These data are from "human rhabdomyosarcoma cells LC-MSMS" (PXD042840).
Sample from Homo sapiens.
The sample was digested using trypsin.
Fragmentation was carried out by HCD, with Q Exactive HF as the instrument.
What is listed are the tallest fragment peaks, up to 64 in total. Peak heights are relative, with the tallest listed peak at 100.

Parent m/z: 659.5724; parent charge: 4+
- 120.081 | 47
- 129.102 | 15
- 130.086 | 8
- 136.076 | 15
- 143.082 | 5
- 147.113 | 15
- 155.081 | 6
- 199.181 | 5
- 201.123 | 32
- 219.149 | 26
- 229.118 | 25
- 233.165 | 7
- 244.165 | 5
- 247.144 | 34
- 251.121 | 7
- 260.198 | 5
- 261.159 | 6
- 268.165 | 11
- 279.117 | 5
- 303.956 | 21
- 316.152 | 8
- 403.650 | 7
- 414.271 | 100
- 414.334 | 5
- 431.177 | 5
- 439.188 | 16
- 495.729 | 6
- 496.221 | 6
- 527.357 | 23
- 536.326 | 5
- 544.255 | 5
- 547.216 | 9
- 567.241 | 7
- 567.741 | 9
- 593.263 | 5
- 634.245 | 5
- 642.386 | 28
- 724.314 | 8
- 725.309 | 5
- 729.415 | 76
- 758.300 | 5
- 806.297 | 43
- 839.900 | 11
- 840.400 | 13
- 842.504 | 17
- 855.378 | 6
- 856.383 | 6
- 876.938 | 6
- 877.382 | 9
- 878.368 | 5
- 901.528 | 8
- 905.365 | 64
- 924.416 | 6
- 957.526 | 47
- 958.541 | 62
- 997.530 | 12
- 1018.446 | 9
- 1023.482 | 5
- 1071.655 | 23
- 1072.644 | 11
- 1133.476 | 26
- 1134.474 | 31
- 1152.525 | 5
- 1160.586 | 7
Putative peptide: AAFAELHNC[+57.0215]IIDKEVSLMAEMDK
Confidence: 0.90
Could also be: none
Calculated monoisotopic mass: 2634.2492 Da
Mass error: +4.3 ppm
Intensity explained: 11%
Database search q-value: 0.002
Source protein: SPATS2-like protein (SPATS2L, Q9NUQ6)
Protein positions: 255-277
Species: Homo sapiens
Precursor neutral mass: 2634.260 Da
Order taken from the database: F3-K13, S16-L17, A19-D22
Ion assignments:
120.081  imm(F)
129.102  y1-H2O+
130.086  y1-NH3+
143.082  b2+
147.113  y1+
593.263  y5+
724.314  y6+
924.416  y8+
1023.482  y9+
1152.525  y10+